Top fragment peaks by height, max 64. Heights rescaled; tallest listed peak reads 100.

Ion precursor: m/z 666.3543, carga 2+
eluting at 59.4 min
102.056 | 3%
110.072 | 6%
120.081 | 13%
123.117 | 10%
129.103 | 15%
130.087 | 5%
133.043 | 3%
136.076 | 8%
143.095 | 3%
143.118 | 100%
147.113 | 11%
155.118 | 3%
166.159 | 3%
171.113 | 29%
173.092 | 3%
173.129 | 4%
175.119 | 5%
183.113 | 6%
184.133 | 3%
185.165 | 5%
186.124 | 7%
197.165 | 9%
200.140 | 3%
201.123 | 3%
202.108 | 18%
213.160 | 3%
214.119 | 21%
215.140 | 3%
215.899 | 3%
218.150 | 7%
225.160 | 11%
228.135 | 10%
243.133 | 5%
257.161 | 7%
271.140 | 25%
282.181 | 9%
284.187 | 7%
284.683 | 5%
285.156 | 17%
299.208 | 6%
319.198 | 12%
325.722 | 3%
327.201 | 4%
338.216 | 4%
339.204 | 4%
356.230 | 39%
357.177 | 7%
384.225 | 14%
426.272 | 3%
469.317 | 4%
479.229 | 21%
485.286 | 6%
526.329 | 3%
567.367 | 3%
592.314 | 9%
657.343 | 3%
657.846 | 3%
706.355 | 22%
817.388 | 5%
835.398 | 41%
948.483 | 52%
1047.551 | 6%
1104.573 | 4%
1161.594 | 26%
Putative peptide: GIGGVIENLC(cam)TAK
Chance of being right: 99%
Next best: nothing close
Calculated mass: 1330.6915 Da
Mass error: +1.9 ppm
Explained intensity: 73%
Cleavages seen: 11 of 12
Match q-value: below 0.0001
Taxon: Ectocarpus siliculosus
Neutral mass: 1330.694 Da
Stretches of unproven order: G1-I2
Ions assigned:
102.056 | 3% imm(E)
110.072 | 6% ?
120.081 | 13% ?
123.117 | 10% ?
129.103 | 15% y1-H2O
130.087 | 5% y1-NH3
133.043 | 3% imm(C(cam))
136.076 | 8% ?
143.095 | 3% ?
143.118 | 100% a2
147.113 | 11% y1
155.118 | 3% ?
166.159 | 3% ?
171.113 | 29% b2
173.092 | 3% int(TA)
173.129 | 4% ?
175.119 | 5% ?
183.113 | 6% ?
184.133 | 3% ?
185.165 | 5% int(VI-CO)
186.124 | 7% ?
197.165 | 9% ?
200.140 | 3% a3
201.123 | 3% y2-NH3
202.108 | 18% ?
213.160 | 3% int(VI)
214.119 | 21% int(GGV)
215.140 | 3% int(IE-CO)
215.899 | 3% ?
218.150 | 7% y2
225.160 | 11% ?
228.135 | 10% b3
243.133 | 5% int(IE)
257.161 | 7% a4
271.140 | 25% ?
282.181 | 9% ?
284.187 | 7% ?
284.683 | 5% ?
285.156 | 17% b4
299.208 | 6% ?
319.198 | 12% y3
325.722 | 3% ?
327.201 | 4% int(IGGV)
338.216 | 4% ?
339.204 | 4% ?
356.230 | 39% a5
357.177 | 7% int(IEN)
384.225 | 14% b5
426.272 | 3% ?
469.317 | 4% ?
479.229 | 21% y4
485.286 | 6% ?
526.329 | 3% ?
567.367 | 3% ?
592.314 | 9% y5
657.343 | 3% precursor-H2O^2+
657.846 | 3% precursor-NH3^2+
706.355 | 22% y6
817.388 | 5% y7-H2O
835.398 | 41% y7
948.483 | 52% y8
1047.551 | 6% y9
1104.573 | 4% y10
1161.594 | 26% y11

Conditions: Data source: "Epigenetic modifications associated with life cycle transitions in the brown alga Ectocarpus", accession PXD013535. The sample is from Ectocarpus siliculosus. The sample: strain: Ec32; material: histones from isolated nuclei; extract: acid-extracted histones, SDS-PAGE gel band, protease digest. Peptides were generated by digestion with trypsin. Data were collected with HCD fragmentation on Q Exactive HF-X.